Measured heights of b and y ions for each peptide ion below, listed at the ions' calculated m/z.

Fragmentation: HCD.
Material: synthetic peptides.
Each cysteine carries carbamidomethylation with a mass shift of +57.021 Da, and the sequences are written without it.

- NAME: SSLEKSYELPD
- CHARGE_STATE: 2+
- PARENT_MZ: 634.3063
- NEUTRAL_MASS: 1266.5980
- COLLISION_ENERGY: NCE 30
175.07/1 <b2>;
231.10/100 <y2>;
344.18/4 <y3>;
417.20/3 <b4>;
545.29/2 <b5>;
632.33/2 <b6>;
795.39/1 <b7>;
924.43/8 <b8>;
1037.52/16 <b9>

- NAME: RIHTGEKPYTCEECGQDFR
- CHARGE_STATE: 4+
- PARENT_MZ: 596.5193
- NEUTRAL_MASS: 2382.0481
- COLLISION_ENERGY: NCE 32
175.12/13 <y1>;
204.13/8 <b3++>;
254.65/6 <b4++>;
270.19/7 <b2>;
283.16/2 <b5++>;
311.65/1 <y5++>;
322.19/100 <y2>;
347.69/5 <b6++>;
391.67/9 <y6++>;
395.21/4 <b10+++>;
407.25/28 <b3>;
411.73/7 <b7++>;
437.21/33 <y3>;
448.56/10 <b11+++>;
460.26/3 <b8++>;
491.57/9 <b12+++>;
508.30/5 <b4>;
534.58/7 <b13+++>;
541.79/10 <b9++>;
565.27/20 <y4>;
592.31/16 <b10++>;
622.29/99 <y5>;
651.25/4 <y10++>;
672.33/25 <b11++>;
694.36/29 <b6>;
736.85/34 <b12++>;
781.31/2 <y12++>;
782.33/82 <y6>;
801.37/28 <b13++>;
822.46/15 <b7>;
881.39/3 <b14++>;
909.87/3 <y14++>;
911.37/28 <y7>;
1040.41/9 <y8>;
1082.57/3 <b9>;
1183.62/1 <b10>;
1200.44/2 <y9>

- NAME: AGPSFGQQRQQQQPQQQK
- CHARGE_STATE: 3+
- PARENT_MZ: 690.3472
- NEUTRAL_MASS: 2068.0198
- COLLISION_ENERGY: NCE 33
129.07/7 <b2>;
147.11/7 <y1>;
202.12/3 <y3++>;
226.12/12 <b3>;
275.17/8 <y2>;
313.15/4 <b4>;
314.67/4 <y5++>;
403.23/8 <y3>;
460.22/4 <b5>;
517.24/2 <b6>;
529.26/4 <b10++>;
531.29/3 <y4>;
593.29/9 <b11++>;
628.34/71 <y5>;
645.30/2 <b7>;
648.84/11 <y10++>;
657.32/13 <b12++>;
712.87/14 <y11++>;
721.35/3 <b13++>;
756.40/5 <y6>;
769.88/5 <b14++>;
776.90/14 <y12++>;
805.41/100 <y13++>;
833.91/3 <b15++>;
878.95/75 <y14++>;
884.46/7 <y7>;
897.94/1 <b16++>;
922.46/77 <y15++>;
929.46/2 <b9>;
970.99/11 <y16++>;
999.50/5 <y17++>;
1012.52/2 <y8>;
1057.52/2 <b10>;
1140.58/2 <y9>;
1185.58/3 <b11>;
1313.63/4 <b12>;
1441.69/2 <b13>

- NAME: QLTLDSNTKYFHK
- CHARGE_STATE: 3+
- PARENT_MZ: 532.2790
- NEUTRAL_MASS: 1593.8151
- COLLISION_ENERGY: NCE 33
147.11/98 <y1>;
242.15/17 <b2>;
284.17/27 <y2>;
412.23/5 <y6++>;
431.24/13 <y3>;
469.25/9 <y7++>;
501.27/5 <b9++>;
512.76/50 <y8++>;
570.28/100 <y9++>;
594.30/31 <y4>;
626.82/50 <y10++>;
677.34/59 <y11++>;
722.40/14 <y5>;
823.45/13 <y6>;
937.49/7 <y7>;
1139.55/13 <y9>

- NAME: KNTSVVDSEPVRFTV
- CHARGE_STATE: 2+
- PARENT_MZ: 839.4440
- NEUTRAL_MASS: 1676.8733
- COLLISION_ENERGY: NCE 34
118.09/1 <y1>;
219.13/4 <y2>;
243.15/32 <b2>;
344.19/14 <b3>;
431.22/7 <b4>;
522.30/11 <y4>;
530.29/14 <b5>;
621.37/2 <y5>;
629.36/8 <b6>;
656.85/5 <b12++>;
718.42/69 <y6>;
730.38/3 <b13++>;
744.39/8 <b7>;
780.90/3 <b14++>;
831.42/8 <b8>;
847.47/12 <y7>;
934.50/100 <y8>;
960.46/5 <b9>;
1049.53/69 <y9>;
1148.59/79 <y10>;
1247.66/24 <y11>;
1334.70/27 <y12>;
1435.74/20 <y13>;
1549.79/8 <y14>;
1560.80/3 <b14>

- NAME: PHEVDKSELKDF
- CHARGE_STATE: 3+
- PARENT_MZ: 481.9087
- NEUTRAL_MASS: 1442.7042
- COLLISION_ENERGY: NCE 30
166.09/100 <y1>;
235.12/58 <b2>;
281.11/14 <y2>;
364.16/14 <b3>;
397.20/5 <b7++>;
409.21/18 <y3>;
433.73/4 <y7++>;
463.23/9 <b4>;
522.29/21 <y4>;
540.78/7 <y9++>;
578.26/18 <b5>;
582.31/18 <b10++>;
605.30/27 <y10++>;
651.33/8 <y5>;
673.83/36 <y11++>;
706.35/7 <b6>;
738.37/19 <y6>;
866.46/5 <y7>

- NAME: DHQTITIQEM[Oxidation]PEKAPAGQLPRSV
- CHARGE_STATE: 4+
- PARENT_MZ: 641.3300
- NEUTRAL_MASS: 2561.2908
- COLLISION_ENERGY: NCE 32
118.09/11 <y1>;
205.12/4 <y2>;
229.64/11 <y4++>;
253.09/33 <b2>;
286.18/2 <y5++>;
298.15/2 <b5++>;
348.67/11 <b6++>;
361.22/2 <y3>;
381.15/17 <b3>;
405.21/2 <b7++>;
450.59/4 <y13+++>;
458.27/100 <y4>;
462.77/15 <y9++>;
469.24/4 <b8++>;
482.20/22 <b4>;
533.76/4 <b9++>;
562.33/7 <y11++>;
571.36/28 <y5>;
595.28/20 <b5>;
626.85/2 <y12++>;
675.38/46 <y13++>;
696.33/26 <b6>;
699.41/7 <y6>;
748.90/11 <y14++>;
756.44/17 <y7>;
809.42/9 <b7>;
813.42/9 <y15++>;
819.89/4 <b14++>;
827.47/9 <y8>;
877.45/7 <y16++>;
924.53/37 <y9>;
937.47/7 <b8>;
995.56/11 <y10>;
1066.52/4 <b9>;
1123.66/2 <y11>;
1213.55/2 <b10>

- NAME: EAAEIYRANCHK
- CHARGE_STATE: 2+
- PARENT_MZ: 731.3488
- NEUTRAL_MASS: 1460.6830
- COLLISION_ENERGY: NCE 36
147.11/24 <y1>;
201.09/100 <b2>;
272.12/36 <b3>;
284.17/33 <y2>;
401.17/35 <b4>;
444.20/19 <y3>;
514.25/4 <b5>;
531.27/11 <y8++>;
558.25/6 <y4>;
629.28/14 <y5>;
631.31/20 <y10++>;
658.30/27 <b11++>;
666.83/14 <y11++>;
785.38/12 <y6>;
833.42/18 <b7>;
904.45/13 <b8>;
948.45/53 <y7>;
1018.50/39 <b9>;
1061.53/45 <y8>;
1178.53/45 <b10>;
1190.57/25 <y9>;
1261.61/31 <y10>;
1315.58/16 <b11>;
1332.65/4 <y11>

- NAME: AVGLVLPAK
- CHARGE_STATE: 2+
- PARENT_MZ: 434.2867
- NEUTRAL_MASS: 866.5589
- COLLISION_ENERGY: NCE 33
147.11/10 <y1>;
171.11/27 <b2>;
218.15/6 <y2>;
228.13/12 <b3>;
315.20/100 <y3>;
341.22/2 <b4>;
428.29/20 <y4>;
527.36/11 <y5>;
640.44/3 <y6>;
697.46/37 <y7>

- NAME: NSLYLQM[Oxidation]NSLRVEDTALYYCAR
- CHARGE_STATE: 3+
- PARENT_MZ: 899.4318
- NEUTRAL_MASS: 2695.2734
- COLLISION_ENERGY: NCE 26
175.12/5 <y1>;
202.08/18 <b2>;
315.17/29 <b3>;
478.23/12 <b4>;
569.25/10 <y4>;
668.84/6 <b11++>;
732.31/20 <y5>;
758.86/15 <y12++>;
815.41/6 <y13++>;
845.40/17 <y6>;
858.92/8 <y14++>;
866.41/4 <b7>;
890.93/6 <b15++>;
915.94/13 <y15++>;
916.43/16 <y7>;
989.46/35 <y16++>;
1017.48/13 <y8>;
1053.49/56 <y17++>;
1110.03/71 <y18++>;
1132.51/11 <y9>;
1191.56/100 <y19++>;
1248.11/24 <y20++>;
1261.55/5 <y10>

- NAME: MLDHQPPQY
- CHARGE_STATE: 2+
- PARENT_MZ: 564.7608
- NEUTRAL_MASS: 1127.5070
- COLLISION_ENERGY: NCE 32
182.08/45 <y1>;
245.13/6 <b2>;
310.14/6 <y2>;
313.14/16 <b5++>;
360.16/3 <b3>;
361.67/18 <b6++>;
407.19/23 <y3>;
410.19/9 <b7++>;
497.22/16 <b4>;
504.25/44 <y4>;
625.28/100 <b5>;
722.33/42 <b6>;
819.38/8 <b7>;
884.39/5 <y7>;
947.44/11 <b8>